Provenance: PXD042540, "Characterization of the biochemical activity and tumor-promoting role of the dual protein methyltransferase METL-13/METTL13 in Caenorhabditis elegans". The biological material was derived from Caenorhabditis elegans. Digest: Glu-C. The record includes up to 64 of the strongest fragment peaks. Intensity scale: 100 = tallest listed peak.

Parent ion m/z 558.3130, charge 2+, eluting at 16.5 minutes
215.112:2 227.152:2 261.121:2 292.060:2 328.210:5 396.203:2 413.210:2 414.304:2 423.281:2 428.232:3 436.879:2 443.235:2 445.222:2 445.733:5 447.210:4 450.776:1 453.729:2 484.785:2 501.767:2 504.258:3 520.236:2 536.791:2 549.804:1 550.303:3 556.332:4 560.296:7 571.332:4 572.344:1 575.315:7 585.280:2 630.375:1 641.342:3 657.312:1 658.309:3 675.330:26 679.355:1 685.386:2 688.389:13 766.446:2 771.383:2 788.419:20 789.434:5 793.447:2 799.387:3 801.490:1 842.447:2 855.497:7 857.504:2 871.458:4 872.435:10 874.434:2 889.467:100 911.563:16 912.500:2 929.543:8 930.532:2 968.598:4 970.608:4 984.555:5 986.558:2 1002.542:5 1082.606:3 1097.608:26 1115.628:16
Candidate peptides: {"IITLDLKNGE": 0.99}
Chemical formula: C49H86N12O17
Explained intensity: 59%
Bonds covered: 7 of 9
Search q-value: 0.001
Species: Caenorhabditis elegans
Fragment matches:
| m/z | ion |
|---|---|
| 484.785 | b(9)++ |
| 501.767 | y(9)++ |
| 549.804 | prec-NH3++ |
| 556.332 | b(5) |
| 560.296 | y(5) |
| 657.312 | y(6)-H2O |
| 658.309 | y(6)-NH3 |
| 675.330 | y(6) |
| 771.383 | y(7)-NH3 |
| 788.419 | y(7) |
| 871.458 | y(8)-H2O |
| 872.435 | y(8)-NH3 |
| 889.467 | y(8) |
| 911.563 | b(8) |
| 984.555 | y(9)-H2O |
| 1002.542 | y(9) |
| 1115.628 | prec |